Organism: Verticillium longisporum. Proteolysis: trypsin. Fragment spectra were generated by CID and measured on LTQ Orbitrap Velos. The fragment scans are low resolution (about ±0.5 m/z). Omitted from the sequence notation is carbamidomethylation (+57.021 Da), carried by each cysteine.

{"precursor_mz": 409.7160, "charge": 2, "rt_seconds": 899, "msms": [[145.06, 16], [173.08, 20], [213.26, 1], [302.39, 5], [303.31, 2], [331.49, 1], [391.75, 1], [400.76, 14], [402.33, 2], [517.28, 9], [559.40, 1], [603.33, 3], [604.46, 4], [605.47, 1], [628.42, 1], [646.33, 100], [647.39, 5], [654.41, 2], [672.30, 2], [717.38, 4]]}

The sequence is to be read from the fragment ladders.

Precursor record: m/z 409.7160 | charge 2+ | neutral mass 817.417 Da.

Series: y; read from: C-terminus; start: water plus a proton (19.018):
y(n) 402.33: +383.31 = an unread stretch
y(n) 517.28: +114.95 = D
y(n) 646.33: +129.05 = E
y(n) 717.38: +71.05 = A
Delta mass, final y ion to intact peptide (MH+): 101.04 = T

Beginning at a proton (1.007), read the b ions from the N-terminus:
b2 173.08: +172.07 = a gap that may be A + T, or D + G (this step gives no order)
b(n) 672.30: +499.22 = an unread stretch
Interval from the last b ion to the full peptide (MH+ less H2O): 128.11 = K/Q

Across the two ladders, b 672.30 to the complement of y 402.33: 255.20 = a gap that may be R + V (this step gives no order)

Sequence with mass gaps: TAED{255.20}(K/Q).

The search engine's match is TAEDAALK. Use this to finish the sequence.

AAL accounts for the 255.20 gap (calc. 255.158).
Whole peptide: calculated 817.418 Da, measured 817.417.

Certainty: very high
Fragment annotation: 145.06: a2, 173.08: b2, 400.76: precursor-H2O^2, 402.33: y4, 517.28: y5, 646.33: y6, 647.39: y6 isotope, 672.30: b7, 717.38: y7